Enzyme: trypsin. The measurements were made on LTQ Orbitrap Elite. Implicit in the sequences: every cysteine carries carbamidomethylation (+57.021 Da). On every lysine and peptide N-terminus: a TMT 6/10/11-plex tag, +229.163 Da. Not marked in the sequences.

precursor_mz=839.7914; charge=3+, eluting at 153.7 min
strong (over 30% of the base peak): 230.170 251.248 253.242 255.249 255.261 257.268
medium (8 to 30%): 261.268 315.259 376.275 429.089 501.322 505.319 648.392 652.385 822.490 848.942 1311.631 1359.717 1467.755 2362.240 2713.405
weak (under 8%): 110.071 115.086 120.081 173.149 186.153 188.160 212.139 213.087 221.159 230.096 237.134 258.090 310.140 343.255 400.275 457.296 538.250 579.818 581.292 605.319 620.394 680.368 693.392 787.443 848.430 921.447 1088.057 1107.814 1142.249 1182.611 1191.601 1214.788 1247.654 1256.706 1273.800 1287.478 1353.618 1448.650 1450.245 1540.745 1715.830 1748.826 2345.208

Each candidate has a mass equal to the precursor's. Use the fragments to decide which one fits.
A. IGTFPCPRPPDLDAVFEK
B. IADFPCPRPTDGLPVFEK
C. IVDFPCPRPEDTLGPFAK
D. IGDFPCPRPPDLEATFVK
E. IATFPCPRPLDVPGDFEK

A: IGTFPCPRPPDLDAVFEK. A count of matched b and y ions gives 14 for A, 5 for B, 3 for C, 4 for D and 5 for E.

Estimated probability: 0.99
Marked peaks: 230.170 [whole tag], 648.392 [b4], 1467.755 [b11], 315.259 [a1], 652.385 [y3], 376.275 [y1], 501.322 [b3], 822.490 [y5], 505.319 [y2], 1359.717 [y10], 343.255 [b1], 620.394 [a4], 680.368 [y10++], 538.250 [int(PPDLD)], 120.081 [imm. F], 400.275 [b2], 579.818 [b8++], 310.140 [int(PPD)], 1088.057 [y17++], 848.430 [b13++]